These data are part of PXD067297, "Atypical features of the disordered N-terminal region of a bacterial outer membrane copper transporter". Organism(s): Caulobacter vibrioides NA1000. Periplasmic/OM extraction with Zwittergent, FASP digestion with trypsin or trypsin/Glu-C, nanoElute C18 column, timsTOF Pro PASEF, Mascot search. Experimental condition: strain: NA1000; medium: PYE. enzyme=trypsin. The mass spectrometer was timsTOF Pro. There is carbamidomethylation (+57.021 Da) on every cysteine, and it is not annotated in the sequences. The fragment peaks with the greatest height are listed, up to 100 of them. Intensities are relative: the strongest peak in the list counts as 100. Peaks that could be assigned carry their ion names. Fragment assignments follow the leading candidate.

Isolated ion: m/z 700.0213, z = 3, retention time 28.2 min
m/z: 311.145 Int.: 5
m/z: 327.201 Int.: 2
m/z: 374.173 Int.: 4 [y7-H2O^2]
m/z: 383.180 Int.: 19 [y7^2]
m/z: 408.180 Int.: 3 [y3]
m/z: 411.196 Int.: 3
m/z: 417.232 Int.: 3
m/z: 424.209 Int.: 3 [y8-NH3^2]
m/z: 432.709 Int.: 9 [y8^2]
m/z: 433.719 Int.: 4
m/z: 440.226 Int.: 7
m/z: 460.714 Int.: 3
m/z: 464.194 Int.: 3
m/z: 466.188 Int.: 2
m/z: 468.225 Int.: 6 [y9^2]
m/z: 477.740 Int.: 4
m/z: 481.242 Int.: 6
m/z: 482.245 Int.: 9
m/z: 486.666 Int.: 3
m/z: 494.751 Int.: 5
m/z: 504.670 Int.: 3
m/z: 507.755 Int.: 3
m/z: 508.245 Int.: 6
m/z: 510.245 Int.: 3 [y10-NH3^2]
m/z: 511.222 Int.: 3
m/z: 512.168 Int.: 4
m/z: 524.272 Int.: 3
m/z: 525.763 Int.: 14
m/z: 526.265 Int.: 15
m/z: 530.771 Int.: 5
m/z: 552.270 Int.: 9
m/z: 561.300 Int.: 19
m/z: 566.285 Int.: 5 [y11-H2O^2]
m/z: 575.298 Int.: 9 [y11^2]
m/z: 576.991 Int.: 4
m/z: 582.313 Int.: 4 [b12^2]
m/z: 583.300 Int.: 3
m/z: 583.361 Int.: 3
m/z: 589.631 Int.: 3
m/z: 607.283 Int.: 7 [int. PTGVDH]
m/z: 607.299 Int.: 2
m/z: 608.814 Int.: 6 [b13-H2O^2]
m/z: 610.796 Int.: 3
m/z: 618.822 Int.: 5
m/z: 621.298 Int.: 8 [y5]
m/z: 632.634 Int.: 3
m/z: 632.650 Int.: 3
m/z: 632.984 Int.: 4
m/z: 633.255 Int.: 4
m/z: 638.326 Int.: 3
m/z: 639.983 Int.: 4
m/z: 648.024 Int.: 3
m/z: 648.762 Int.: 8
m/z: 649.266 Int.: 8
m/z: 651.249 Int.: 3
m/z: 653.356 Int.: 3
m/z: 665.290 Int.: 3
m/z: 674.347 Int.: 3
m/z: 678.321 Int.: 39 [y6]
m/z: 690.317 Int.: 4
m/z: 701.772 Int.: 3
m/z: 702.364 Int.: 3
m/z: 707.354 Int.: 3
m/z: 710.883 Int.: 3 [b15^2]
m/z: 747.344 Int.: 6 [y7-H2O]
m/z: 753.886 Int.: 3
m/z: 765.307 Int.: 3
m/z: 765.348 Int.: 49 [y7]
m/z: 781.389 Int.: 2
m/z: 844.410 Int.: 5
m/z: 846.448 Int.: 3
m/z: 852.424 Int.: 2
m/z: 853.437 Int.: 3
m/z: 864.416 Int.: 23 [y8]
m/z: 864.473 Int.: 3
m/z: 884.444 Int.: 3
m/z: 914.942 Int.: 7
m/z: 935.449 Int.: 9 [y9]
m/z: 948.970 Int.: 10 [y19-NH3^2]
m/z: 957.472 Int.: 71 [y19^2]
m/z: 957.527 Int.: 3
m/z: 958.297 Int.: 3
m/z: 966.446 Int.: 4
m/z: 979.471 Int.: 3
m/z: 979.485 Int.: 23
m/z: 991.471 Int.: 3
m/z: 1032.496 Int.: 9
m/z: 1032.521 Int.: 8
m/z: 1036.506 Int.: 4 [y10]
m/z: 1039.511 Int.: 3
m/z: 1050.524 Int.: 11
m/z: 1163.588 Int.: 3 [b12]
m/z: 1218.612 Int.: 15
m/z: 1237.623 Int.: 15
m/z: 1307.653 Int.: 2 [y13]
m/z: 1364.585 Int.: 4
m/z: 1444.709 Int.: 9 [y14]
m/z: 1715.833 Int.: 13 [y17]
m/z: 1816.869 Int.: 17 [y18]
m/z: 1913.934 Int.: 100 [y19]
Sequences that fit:
1. AIPTGVDHGTITAVSGGRPYE (confident)
Mods: none; Precursor mass error: -3.3 ppm; Bond coverage: 13 of 20; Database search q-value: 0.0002; Source protein: Poly(A) polymerase/tRNA-nucleotidyltransferase (CCNA_00413, A0A0H3C6S6); Organism: Caulobacter vibrioides; Measured neutral mass: 2097.042 Da; Specificity: one end was not made by the enzyme; Stretches of unproven order: A1-I2, G5-D7, G9-T10, G17-R18, P19-E21